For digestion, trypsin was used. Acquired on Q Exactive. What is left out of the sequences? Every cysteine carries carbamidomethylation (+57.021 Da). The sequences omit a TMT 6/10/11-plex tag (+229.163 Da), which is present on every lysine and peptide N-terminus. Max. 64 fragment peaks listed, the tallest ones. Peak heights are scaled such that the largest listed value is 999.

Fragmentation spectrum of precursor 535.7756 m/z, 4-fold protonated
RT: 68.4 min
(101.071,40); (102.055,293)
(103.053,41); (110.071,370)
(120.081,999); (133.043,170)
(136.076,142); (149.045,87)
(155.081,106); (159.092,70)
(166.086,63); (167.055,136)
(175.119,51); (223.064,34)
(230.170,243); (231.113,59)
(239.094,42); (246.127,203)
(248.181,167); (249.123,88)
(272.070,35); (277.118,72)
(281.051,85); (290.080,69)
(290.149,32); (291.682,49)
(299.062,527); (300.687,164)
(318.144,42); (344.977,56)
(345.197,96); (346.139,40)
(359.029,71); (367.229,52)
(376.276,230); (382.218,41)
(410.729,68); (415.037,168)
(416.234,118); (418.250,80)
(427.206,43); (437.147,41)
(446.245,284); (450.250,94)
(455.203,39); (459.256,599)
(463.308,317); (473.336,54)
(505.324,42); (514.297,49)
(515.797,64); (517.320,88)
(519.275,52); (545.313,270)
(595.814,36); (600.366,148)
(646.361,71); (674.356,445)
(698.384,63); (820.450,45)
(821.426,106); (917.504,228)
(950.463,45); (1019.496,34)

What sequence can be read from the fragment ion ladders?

Precursor: m/z 535.7756; charge: 4+; neutral mass: 2139.073 Da.

y series from the C-terminal end, starting value H2O + H+ (19.018):
y1 376.276: +357.258 = K(+229.16)
y2 463.308: +87.032 = S
y3 600.366: +137.058 = H
y5 820.450: +220.084 = a mass that would fit G + Y
y6 917.504: +97.054 = P
Whole peptide (MH+) minus the last y ion: 1222.58 = a gap, left open

b ions read from the N-terminal end; the starting point is a proton (1.007):
b1 345.197: +344.190 = D with the terminal +229.16
b2 446.245: +101.048 = T
b3 545.313: +99.068 = V
b4 674.356: +129.043 = E
b5 821.426: +147.070 = F
b6 950.463: +129.037 = E

Joining the ladders at b 950.463 and y 917.504: 273.12 = a mass that would fit C(+57.02) + L/I, or S + W

Partial sequence: DTVEFE(273.12 Da)P(220.084 Da)HSK.

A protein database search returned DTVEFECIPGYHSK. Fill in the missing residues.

273.12: C(+57.02)I, 273.115 by calculation
220.084: GY, 220.085 by calculation
Whole peptide: calculated 2139.071 Da, measured 2139.073.

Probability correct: 0.99
Marked peaks:
102.055  imm(E)
110.071  imm(H)
120.081  imm(F)
133.043  imm(C(cam))
136.076  imm(Y)
155.081  internal PG
230.170  whole tag
249.123  internal EF-CO
272.070  internal EC-H2O
277.118  internal EF
290.080  internal EC
291.682  y3-H2O++
300.687  y3++
318.144  internal PGY
345.197  b1+
376.276  y1+
382.218  y4++
410.729  y5++
418.250  a2+
437.147  internal FEC
446.245  b2+
450.250  y6-H2O++
455.203  internal PGYH
459.256  y6++
463.308  y2+
515.797  y7++
517.320  a3+
545.313  b3+
595.814  y8++
600.366  y3+
646.361  a4+
674.356  b4+
820.450  y5+
821.426  b5+
917.504  y6+
950.463  b6+